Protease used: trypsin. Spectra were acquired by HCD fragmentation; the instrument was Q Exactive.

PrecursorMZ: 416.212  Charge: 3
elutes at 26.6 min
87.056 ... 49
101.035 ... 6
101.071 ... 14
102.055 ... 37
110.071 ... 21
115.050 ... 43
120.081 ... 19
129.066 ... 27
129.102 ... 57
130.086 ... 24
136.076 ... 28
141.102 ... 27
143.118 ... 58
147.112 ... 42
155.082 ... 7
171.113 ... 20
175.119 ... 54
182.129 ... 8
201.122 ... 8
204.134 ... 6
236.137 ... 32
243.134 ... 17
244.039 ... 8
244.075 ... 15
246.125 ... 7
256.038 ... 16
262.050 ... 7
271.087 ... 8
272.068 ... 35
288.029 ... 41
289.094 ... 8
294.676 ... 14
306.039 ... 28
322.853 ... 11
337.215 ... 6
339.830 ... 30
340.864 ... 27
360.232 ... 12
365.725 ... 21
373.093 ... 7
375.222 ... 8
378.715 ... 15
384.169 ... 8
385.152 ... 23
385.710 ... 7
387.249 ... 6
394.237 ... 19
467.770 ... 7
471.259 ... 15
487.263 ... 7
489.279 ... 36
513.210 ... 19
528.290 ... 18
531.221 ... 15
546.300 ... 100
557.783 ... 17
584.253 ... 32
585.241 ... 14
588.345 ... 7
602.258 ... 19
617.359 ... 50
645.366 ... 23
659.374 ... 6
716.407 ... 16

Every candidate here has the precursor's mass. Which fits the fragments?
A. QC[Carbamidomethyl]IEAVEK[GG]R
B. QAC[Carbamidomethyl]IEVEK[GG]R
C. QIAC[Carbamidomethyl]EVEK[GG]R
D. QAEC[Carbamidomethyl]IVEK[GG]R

A
Matched b and y ions: 7 for A, 4 for B, 4 for C and 4 for D.

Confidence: 99%
Annotation: y1 +R 175.119, y3 +EK[GG] 546.300, y4 +V 645.366, y5 +A 716.407, b2 +QC[Carbamidomethyl] 289.094, b4 +IE 531.221, b5 +A 602.258, y3-H2O 528.290, y7-NH3++ 471.259, b2-H2O 271.087, b2-NH3 272.068, b3-H2O 384.169, b3-NH3 385.152, b4-H2O 513.210, b5-H2O 584.253, b5-NH3 585.241, a1 101.071, immonium E 102.055